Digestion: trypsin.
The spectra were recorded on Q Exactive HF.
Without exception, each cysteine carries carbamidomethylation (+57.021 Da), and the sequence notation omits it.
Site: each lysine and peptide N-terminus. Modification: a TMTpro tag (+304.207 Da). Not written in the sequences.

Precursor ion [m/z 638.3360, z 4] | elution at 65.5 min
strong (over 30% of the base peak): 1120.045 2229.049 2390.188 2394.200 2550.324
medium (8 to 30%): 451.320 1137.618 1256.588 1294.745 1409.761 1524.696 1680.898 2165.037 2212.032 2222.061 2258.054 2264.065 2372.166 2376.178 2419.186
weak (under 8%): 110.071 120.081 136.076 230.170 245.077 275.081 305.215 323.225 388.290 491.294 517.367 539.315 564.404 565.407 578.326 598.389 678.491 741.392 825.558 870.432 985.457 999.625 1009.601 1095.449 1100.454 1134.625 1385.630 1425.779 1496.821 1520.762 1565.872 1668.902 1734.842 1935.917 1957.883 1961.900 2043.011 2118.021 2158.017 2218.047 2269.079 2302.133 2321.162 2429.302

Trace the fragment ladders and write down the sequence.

Precursor m/z = 638.3360, charge = 4+, neutral mass = 2549.315 Da.

For the y series, read from the C-terminus and start from water plus a proton (19.018):
y1 451.320: +432.302 = K(+304.21)
y2 598.389: +147.069 = F
y(n) 1009.601: +411.212 = unidentified residues
y(n) 1294.745: +285.144 = possibly E + R, or V + W
y(n) 1409.761: +115.016 = D
y(n) 1565.872: +156.111 = R
y(n) 1680.898: +115.026 = D
Step from the final y ion to the whole peptide (MH+): 869.42 = unidentified residues

b-ion ladder, read starting at the N-terminus, from a single proton (1.007):
b1 491.294: +490.287 = W with the terminal +304.21
b2 578.326: +87.032 = S
b3 741.392: +163.066 = Y
b4 870.432: +129.040 = E
b5 985.457: +115.025 = D
b7 1256.588: +271.131 = possibly D + R
b8 1385.630: +129.042 = E

The complement of y 1009.601 lies 156.10 from b 1385.630: R

These singly charged ions give only part of the sequence: WSYEDRDER[gap 411.212]FK.

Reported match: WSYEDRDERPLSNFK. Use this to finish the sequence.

Gap 411.212 -> PLSN (411.212)
Total: 2549.316 Da calculated, 2549.315 Da from the precursor.

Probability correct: 99%
Ions assigned: 120.08: imm(F), 136.08: imm(Y), 305.22: tag ion, 451.32: y1, 491.29: b1, 578.33: b2, 598.39: y2, 741.39: b3, 870.43: b4, 985.46: b5, 1009.60: y6, 1256.59: b7, 1294.75: y8, 1385.63: b8, 1409.76: y9, 1524.70: b9-NH3, 1565.87: y10, 1680.90: y11, 1734.84: b11-NH3, 1935.92: b13-NH3, 2043.01: y14-NH3, 2550.32: precursor